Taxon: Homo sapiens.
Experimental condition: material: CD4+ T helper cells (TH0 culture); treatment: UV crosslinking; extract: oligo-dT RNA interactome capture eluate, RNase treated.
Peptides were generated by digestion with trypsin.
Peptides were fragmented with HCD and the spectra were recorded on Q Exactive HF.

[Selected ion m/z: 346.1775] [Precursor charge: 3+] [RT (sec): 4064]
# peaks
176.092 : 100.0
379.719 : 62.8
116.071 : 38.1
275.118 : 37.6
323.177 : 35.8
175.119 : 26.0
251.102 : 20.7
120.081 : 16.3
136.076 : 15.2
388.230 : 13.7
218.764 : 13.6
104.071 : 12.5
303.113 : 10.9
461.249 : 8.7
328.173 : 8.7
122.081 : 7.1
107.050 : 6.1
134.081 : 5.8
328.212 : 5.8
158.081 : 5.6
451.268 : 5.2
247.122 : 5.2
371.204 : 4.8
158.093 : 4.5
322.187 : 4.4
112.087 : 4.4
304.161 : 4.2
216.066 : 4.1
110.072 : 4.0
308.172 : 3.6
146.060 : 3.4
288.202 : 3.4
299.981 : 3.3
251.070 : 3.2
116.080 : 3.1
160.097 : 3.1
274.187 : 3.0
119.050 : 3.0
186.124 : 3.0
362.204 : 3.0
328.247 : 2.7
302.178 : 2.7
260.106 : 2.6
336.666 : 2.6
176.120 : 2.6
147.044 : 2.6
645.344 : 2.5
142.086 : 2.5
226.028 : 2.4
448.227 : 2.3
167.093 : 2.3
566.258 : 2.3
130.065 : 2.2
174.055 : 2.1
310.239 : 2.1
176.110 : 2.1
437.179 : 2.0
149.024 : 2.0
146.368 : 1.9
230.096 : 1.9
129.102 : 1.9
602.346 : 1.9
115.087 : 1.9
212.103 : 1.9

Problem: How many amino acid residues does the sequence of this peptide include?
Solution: It has 7 residues.

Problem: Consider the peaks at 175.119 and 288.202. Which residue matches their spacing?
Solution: They sit 113.083 apart, and that matches leucine or isoleucine (L/I) (residue mass 113.084).

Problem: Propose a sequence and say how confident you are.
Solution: DYLH(+57.02)YIR, probability 0.90

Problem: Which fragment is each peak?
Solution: y5²⁺ 379.719, y4²⁺ 323.177, y1 175.119, a2 251.102, imm. Y 136.076, y6²⁺ 461.249, y3 451.268, y5-NH3²⁺ 371.204, y1-NH3 158.093, imm. R-NH3 112.087, imm. H 110.072, y2 288.202, y4 645.344

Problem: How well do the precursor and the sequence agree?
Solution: Error in ppm: -3.0 (calculated m/z 346.1785).

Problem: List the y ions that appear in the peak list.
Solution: y1, y2, y3, y4, y5 and y6.

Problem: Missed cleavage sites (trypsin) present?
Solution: No missed sites.

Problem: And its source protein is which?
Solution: Small ribosomal subunit protein uS17 (RPS11, P62280), residues 91 to 97.